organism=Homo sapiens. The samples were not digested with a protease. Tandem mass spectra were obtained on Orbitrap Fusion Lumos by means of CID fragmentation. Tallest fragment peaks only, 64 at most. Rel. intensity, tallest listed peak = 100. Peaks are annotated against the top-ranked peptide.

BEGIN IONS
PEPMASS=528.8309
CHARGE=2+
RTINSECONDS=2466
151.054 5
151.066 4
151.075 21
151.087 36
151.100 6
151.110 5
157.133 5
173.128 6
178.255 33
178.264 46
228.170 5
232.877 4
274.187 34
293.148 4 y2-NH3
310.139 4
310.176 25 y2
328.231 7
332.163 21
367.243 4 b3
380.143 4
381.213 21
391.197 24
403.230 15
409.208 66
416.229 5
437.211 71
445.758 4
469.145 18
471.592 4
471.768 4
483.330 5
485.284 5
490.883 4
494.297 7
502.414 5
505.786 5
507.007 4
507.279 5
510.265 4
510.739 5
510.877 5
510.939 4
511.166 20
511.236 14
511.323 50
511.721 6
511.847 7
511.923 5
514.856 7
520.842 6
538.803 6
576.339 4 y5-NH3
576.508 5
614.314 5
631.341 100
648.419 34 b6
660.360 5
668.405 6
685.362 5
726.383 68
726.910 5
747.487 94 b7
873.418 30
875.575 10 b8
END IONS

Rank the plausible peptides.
{"RPIPIAVKY": 0.95}

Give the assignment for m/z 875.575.
That peak, m/z 875.575, is b8: the first 8 residues (RPIPIAVK), charge 1+.

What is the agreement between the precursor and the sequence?
Calculated m/z 528.8319 implies an error of -1.8 ppm.

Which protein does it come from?
Plexin-B3 (PLXNB3, Q9ULL4), residues 1719 to 1727.